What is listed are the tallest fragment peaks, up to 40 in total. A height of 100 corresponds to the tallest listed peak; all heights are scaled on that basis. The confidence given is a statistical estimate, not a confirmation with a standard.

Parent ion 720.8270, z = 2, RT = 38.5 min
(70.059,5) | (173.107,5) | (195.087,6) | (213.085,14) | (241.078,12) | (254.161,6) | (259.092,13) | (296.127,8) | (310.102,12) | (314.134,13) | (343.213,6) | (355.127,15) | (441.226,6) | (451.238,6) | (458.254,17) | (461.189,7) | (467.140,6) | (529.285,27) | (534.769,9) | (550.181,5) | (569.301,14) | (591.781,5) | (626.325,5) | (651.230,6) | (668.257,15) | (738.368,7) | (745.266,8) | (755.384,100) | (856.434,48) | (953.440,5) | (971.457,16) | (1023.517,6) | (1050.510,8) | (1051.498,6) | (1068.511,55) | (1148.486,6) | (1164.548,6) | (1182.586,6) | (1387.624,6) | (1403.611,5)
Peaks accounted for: 458.254 (y3 +PRW); 529.285 (y4 +A); 755.384 (y6 +PE); 856.434 (y7 +T); 971.457 (y8 +D); 1068.511 (y9 +P); 591.781 (y10^2+ +N); 259.092 (b2 +EE); 441.226 (y3-NH3); 738.368 (y6-NH3); 953.440 (y8-H2O); 1050.510 (y9-H2O); 1051.498 (y9-NH3); 1164.548 (y10-H2O); 241.078 (b2-H2O); 355.127 (b3-H2O); 668.257 (b6-H2O); 213.085 (internal PD); 254.161 (internal PR); 296.127 (internal PDT-H2O); 314.134 (internal PDT)
Peptide candidates:
- EENPDTPEAPRW - almost certain, 99%
Mods: none
Molecular formula: C62H89N17O23
Theoretical neutral mass: 1439.6317 Da
Explained intensity: 76%
Bonds covered: 7 of 11
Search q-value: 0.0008
Organism: Homo sapiens
Order not shown by the fragments: P7-E8, P10-W12

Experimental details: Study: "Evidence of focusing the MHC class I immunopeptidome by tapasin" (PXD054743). Taxonomy: Homo sapiens. Sample conditions: strain: LCL 721.220; material: B-lymphoblast cell line; genotype: HLA-B*44:05 with tapasin; extract: MHC class I immunoaffinity purified peptides, acid eluted; fraction: 4. Keep in mind that nobody digested this sample with a protease before measuring it. Instrument = TripleTOF 5600.